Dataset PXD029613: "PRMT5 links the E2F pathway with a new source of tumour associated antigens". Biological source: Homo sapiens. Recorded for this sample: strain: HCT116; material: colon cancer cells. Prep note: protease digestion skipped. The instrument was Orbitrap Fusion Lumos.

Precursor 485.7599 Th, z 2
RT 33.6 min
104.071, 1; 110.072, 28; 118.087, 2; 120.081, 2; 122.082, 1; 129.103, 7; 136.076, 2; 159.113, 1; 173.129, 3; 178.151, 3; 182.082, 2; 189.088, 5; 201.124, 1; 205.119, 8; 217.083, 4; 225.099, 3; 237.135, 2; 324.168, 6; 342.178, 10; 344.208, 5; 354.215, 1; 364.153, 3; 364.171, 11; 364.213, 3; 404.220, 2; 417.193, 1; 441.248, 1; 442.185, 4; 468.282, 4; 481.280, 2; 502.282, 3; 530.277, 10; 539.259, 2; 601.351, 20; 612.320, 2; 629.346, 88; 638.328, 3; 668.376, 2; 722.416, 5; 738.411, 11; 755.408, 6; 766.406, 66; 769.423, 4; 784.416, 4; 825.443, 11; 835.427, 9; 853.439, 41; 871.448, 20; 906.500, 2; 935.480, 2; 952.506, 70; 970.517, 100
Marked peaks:
* 118.087 = y1
* 205.119 = y2
* 342.178 = y3
* 441.248 = y4
* 417.193 = b3
* 530.277 = b4
* 629.346 = b5
* 766.406 = b6
* 853.439 = b7
* 324.168 = y3-H2O
* 612.320 = b5-NH3
* 835.427 = b7-H2O
* 502.282 = a4
* 601.351 = a5
* 738.411 = a6
* 825.443 = a7
* 970.517 = prec
* 225.099 = internal HS
* 237.135 = internal VH
* 110.072 = imm. H
Interpretation: REMIVHSV (very strong)
PTMs: none; Elemental formula: C41H71N13O12S; Calculated monoisotopic mass: 969.5066 Da; Share of listed intensity explained: 69%; Cleavages seen: 5 of 7; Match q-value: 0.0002; Precursor neutral mass: 969.505 Da